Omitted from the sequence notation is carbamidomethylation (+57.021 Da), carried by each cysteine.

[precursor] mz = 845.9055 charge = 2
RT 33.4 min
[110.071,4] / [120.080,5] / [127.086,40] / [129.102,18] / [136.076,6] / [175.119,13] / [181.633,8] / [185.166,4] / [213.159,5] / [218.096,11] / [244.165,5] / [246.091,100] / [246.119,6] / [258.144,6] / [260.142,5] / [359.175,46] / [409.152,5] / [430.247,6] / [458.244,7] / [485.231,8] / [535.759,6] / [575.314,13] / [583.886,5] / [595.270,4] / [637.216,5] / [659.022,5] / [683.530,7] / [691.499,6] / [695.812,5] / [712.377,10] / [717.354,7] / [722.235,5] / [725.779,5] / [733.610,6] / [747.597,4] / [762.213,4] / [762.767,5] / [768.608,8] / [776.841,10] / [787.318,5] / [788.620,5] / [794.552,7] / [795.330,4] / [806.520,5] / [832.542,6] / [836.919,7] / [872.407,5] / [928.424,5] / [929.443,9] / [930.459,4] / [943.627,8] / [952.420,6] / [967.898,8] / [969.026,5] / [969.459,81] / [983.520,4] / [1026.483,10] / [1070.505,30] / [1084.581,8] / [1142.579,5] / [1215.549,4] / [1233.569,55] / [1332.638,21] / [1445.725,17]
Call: [Carbamyl]-AMLVYTPCHSLAER
Estimated confidence: more likely than not, 80%
Neutral mass: 1689.796 Da
Peak labels:
ion	m/z
b2	246.091
y8	969.459
y10	1233.569
b3	359.175
y9	1070.505
y11	1332.638
y12	1445.725
y1	175.119
y5	575.314
a2	218.096
y6	712.377
y8++	485.231
b4	458.244
y8-NH3	952.420
Y immonium	136.076
y9++	535.759
a4	430.247
y7	872.407
int. LV	213.159
int. PCHSL	595.270
H immonium	110.071
y10-H2O	1215.549
int. LV-CO	185.166

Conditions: Sample organism: Mus musculus. Recorded for this sample: material: keratinocytes; genotype: Cre-inducible TurboID-MAP3K1 transgenic. Peptides were generated by digestion with trypsin. Instrument = Orbitrap Eclipse; fragmentation = HCD.